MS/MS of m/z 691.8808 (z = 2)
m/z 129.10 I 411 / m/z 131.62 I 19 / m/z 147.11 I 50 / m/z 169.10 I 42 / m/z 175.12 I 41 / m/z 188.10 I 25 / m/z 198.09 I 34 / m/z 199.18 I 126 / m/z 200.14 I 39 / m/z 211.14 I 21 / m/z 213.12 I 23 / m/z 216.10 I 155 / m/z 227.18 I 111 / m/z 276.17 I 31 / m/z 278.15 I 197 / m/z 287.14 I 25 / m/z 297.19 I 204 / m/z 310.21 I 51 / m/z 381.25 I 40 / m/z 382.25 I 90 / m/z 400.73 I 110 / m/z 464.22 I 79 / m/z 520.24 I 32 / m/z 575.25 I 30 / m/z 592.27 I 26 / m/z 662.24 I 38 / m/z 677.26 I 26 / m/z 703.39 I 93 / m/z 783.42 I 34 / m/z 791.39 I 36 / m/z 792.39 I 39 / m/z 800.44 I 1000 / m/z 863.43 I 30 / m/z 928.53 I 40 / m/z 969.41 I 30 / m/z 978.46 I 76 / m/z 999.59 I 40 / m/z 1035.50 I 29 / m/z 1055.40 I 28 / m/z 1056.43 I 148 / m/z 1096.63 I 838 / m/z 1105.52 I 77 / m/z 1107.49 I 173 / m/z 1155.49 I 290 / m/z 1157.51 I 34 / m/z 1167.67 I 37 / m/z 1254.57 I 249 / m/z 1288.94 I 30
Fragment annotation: 175.12 = y1 +R | 703.39 = y6 | 800.44 = y7 +P | 400.73 = y7++ | 928.53 = y8 +K | 999.59 = y9 +A | 1096.63 = y10 +P | 1167.67 = y11 +A | 216.10 = b2 +NT | 287.14 = b3 +A | 783.42 = y7-NH3 | 198.09 = b2-H2O | 188.10 = a2 | 169.10 = int AP | 200.14 = int AK | 297.19 = int PAK
Candidate: NTAPAKPPVANFR [confident, 99%]
Calculated mass: 1381.7466 Da | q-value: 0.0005 | From protein: Pre-mRNA-splicing factor 38 (LOC113494608, A0A7E5VKM9) | Residues: 214-226 | Taxon: Trichoplusia ni | Order not fixed by the main ion series: N1-T2, P8-F12

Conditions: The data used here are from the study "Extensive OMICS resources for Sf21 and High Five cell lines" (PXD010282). The study's record names Spodoptera frugiperda and Trichoplusia ni. Recorded for this sample: strain: High Five; material: cells; extract: tryptic peptides, high pH reversed-phase prefractionated; method: MaxQuant Andromeda peak list, HCD FTMS. Peptides were generated by digestion with trypsin. Fragment m/z values are singly charged equivalents where a charge could be assigned, and as recorded otherwise.